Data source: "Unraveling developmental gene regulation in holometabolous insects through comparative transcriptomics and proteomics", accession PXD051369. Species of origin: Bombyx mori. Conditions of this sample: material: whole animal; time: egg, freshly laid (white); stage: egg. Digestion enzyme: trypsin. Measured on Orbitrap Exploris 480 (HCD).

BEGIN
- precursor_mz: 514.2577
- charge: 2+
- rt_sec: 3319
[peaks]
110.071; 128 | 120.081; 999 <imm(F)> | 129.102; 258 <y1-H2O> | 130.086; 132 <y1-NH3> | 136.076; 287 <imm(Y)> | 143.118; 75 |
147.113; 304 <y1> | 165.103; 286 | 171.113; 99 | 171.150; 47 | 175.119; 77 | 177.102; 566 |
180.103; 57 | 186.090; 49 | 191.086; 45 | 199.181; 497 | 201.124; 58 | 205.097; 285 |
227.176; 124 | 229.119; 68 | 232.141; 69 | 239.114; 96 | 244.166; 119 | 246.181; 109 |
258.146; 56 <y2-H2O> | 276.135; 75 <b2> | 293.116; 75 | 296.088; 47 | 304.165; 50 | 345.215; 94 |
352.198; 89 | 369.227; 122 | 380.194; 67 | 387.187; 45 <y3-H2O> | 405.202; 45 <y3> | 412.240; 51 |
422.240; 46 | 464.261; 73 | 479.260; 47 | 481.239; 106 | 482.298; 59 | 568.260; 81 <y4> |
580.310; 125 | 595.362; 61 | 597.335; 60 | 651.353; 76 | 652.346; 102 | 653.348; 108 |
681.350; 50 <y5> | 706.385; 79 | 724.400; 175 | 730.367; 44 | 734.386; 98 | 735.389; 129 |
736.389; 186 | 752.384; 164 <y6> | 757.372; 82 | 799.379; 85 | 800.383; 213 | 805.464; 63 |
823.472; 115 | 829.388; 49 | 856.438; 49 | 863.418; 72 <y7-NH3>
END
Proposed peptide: FQALYEEK
Estimated confidence: 99%
Modified residues: none; Formula: C48H70N10O15; Theoretical neutral mass: 1026.5022 Da; Matched intensity: 31%; Bonds covered: 5 of 7